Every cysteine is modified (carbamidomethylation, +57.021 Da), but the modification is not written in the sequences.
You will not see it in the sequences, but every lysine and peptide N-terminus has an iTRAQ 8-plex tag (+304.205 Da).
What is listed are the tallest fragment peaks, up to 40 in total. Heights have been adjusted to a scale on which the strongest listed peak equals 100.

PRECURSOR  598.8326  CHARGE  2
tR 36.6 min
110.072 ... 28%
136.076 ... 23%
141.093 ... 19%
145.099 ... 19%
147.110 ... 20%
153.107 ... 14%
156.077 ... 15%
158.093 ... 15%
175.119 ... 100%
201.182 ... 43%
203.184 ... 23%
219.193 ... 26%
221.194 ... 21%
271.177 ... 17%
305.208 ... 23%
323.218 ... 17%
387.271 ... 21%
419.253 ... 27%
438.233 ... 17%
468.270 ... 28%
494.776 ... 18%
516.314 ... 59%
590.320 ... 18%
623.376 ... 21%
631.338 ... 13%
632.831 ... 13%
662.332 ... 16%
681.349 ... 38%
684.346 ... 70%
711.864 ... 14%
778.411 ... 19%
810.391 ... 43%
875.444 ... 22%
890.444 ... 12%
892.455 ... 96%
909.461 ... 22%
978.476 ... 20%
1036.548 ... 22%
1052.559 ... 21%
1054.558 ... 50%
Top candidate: NFDEVLR [confident]
Modifications: only the fixed ones | Chemical formula: C46[13C]7H85N14[15N]O16 | Bonds covered: 6 of 6 | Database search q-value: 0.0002 | Observed mass: 1195.651 Da
Ions assigned: 158.093: y_1-NH3, 175.119: y_1, 271.177: y_2-NH3, 387.271: y_3, 419.253: b_1, 516.314: y_4, 590.320: precursor-NH3^2, 631.338: y_5, 681.349: b_3, 778.411: y_6, 810.391: b_4, 909.461: b_5

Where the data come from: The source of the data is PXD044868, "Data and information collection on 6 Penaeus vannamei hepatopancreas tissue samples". Organism of origin: Penaeus vannamei. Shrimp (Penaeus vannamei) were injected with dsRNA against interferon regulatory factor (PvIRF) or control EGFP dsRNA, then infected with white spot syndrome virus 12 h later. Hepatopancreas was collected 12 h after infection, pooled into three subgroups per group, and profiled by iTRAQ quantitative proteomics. Sample details: material: hepatopancreas; treatment: white spot syndrome virus infection; time: 12 h post infection. The proteins underwent trypsin digestion. The spectra were recorded on Q Exactive HF.